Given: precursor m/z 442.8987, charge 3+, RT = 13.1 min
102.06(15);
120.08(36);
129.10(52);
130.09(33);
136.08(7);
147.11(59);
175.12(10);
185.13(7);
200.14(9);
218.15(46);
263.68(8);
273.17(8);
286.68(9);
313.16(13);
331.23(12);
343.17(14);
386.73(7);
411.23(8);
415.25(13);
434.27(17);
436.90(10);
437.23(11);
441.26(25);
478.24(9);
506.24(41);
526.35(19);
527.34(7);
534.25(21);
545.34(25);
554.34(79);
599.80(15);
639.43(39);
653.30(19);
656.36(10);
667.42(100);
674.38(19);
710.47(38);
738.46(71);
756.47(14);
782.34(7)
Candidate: YRGEFEERLK, very strong, 99%
Modified residues: none; Chemical formula: C59H91N17O18; Monoisotopic mass: 1325.6728 Da; Mass error: +1.1 ppm; Matched intensity: 42%; Bond coverage: 5 of 9; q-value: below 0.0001; Taxon: Akkermansia muciniphila
Explained peaks:
102.06(15) <E immonium>;
120.08(36) <F immonium>;
129.10(52) <y1-H2O>;
130.09(33) <y1-NH3>;
136.08(7) <Y immonium>;
147.11(59) <y1>;
175.12(10) <?>;
185.13(7) <?>;
200.14(9) <y3-NH3²⁺>;
218.15(46) <?>;
263.68(8) <?>;
273.17(8) <y4²⁺>;
286.68(9) <?>;
313.16(13) <?>;
331.23(12) <?>;
343.17(14) <int. RGE>;
386.73(7) <?>;
411.23(8) <y6²⁺>;
415.25(13) <?>;
434.27(17) <?>;
436.90(10) <parent-H2O³⁺>;
437.23(11) <parent-H2O³⁺+i>;
441.26(25) <?>;
478.24(9) <a4>;
506.24(41) <b4>;
526.35(19) <?>;
527.34(7) <?>;
534.25(21) <b8²⁺>;
545.34(25) <y4>;
554.34(79) <?>;
599.80(15) <?>;
639.43(39) <?>;
653.30(19) <b5>;
656.36(10) <?>;
667.42(100) <?>;
674.38(19) <y5>;
710.47(38) <?>;
738.46(71) <?>;
756.47(14) <?>;
782.34(7) <b6>
Probable second peptide in the scan: RLNGILAK (2+), giving y2 218.15, y3 331.23, b4 441.26, b5 554.34, b6 667.42, b7 738.46

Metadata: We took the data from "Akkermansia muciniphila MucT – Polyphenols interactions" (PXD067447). Source organism: Akkermansia muciniphila ATCC BAA-835. Sample details: strain: MucT (ATCC BAA-835); material: cells; medium: basal medium; treatment: vehicle control; time: 21 h. The peptides result from digestion with trypsin. MS/MS on Orbitrap Exploris 480, fragmentation by HCD.